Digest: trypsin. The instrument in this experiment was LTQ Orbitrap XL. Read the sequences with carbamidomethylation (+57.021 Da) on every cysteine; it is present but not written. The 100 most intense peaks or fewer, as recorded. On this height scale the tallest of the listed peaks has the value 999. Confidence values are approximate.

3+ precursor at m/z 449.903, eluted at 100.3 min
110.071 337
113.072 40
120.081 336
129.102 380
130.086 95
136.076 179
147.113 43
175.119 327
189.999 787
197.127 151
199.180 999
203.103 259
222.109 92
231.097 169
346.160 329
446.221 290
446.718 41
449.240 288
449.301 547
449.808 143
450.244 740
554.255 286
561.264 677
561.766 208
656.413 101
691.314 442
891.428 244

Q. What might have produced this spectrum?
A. LITESLHDYTR, 99%

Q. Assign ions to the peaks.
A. 110.071 (H immonium); 136.076 (Y immonium); 175.119 (y1); 199.180 (a2); 203.103 (internal-TE-28); 231.097 (internal-TE); 346.160 (y5(2+)); 446.221 (y7(2+)); 446.718 (y7(2+) M+1); 554.255 (y4); 561.264 (y9(2+)); 561.766 (y9(2+) M+1); 691.314 (y5); 891.428 (y7)